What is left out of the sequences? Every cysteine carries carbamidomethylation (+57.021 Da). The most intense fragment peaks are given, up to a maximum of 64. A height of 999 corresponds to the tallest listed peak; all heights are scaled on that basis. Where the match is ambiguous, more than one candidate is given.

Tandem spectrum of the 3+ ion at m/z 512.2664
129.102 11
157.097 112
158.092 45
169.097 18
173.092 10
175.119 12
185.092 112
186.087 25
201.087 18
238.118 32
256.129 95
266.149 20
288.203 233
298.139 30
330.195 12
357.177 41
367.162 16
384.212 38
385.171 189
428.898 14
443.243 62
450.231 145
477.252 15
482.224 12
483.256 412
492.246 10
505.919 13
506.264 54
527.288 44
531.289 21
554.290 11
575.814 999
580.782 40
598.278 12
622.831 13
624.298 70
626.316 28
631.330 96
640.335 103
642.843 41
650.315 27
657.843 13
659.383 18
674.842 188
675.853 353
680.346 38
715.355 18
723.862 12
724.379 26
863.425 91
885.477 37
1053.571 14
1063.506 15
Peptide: SPAEPPAPEKQDLR
Confidence: near certain
Competing matches: none close
Mods: none
Chemical formula: C66H107N19O23
Theoretical neutral mass: 1533.7787 Da
Mass error: -0.9 ppm
Intensity explained: 81%
Backbone bonds with an ion: 10 of 13
Ions assigned:
575.814,y10++
483.256,y13+++
675.853,y12++
288.203,y2
385.171,b4
185.092,b2
157.097,a2
640.335,y11++
631.330,y11-H2O++
256.129,b3
624.298,b12++
443.243,y7++
506.264,parent-H2O+++
158.092,y1-NH3
527.288,y9++
357.177,a4
885.477,y7
238.118,b3-H2O
298.139,internal PAE
650.315,b7
724.379,y13++
531.289,y4
266.149,y4++
169.097,internal PA
659.383,y5
201.087,internal AE
367.162,b4-H2O
1053.571,y9
175.119,y1
330.195,y5++
482.224,b5
173.092,internal AE-CO
492.246,internal PAEPP

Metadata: Sample conditions: run type: standard. The peptide ions were fragmented by HCD. Material: synthetic peptides.